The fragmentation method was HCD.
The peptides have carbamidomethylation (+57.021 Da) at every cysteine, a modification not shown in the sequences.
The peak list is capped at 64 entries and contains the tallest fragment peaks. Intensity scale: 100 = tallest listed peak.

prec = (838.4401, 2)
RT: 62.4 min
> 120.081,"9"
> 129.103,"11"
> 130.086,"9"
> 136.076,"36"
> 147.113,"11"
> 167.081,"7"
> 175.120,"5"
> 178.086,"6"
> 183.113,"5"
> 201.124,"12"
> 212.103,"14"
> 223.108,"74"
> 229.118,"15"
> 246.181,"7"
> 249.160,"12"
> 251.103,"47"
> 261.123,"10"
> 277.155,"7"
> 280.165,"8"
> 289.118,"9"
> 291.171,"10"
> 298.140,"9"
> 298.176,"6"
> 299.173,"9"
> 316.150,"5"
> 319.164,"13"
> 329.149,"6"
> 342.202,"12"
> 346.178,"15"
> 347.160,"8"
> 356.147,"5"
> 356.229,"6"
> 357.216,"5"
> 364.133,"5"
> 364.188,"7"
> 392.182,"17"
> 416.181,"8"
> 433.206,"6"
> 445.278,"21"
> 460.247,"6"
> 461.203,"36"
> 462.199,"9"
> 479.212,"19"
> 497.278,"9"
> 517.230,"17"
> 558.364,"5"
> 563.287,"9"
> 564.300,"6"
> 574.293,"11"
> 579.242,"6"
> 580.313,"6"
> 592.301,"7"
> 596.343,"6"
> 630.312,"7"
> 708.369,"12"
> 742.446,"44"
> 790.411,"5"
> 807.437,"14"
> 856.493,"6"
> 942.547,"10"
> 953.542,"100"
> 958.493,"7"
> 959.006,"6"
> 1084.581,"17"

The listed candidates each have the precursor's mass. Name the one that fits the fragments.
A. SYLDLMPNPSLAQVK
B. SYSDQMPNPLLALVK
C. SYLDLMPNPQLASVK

Option A. Match counts for b and y ions: 12 for A, 3 for B and 10 for C.

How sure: 99%
Fragment ions:
953.542  y_9
223.108  a_2
251.103  b_2
742.446  y_7
461.203  b_4-18
136.076  imm. Y
445.278  y_4
479.212  b_4
392.182  int(YLD)
1084.581  y_10
229.118  int(LD)
346.178  b_3-18
212.103  int(PN)
342.202  int(LDL)
201.124  int(SL)
249.160  int(YL-28)
574.293  b_5-18
147.113  y_1
129.103  y_1-18
299.173  int(AQV)
130.086  y_1-17
280.165  int(PSL-18)
364.188  b_3
592.301  b_5
277.155  int(YL)
246.181  y_2
856.493  y_8
580.313  int(PNPSLA)
596.343  int(PSLAQV)
564.300  a_5
298.176  int(PSL)
356.229  y_3-18
357.216  y_3-17
183.113  int(SL-18)
558.364  y_5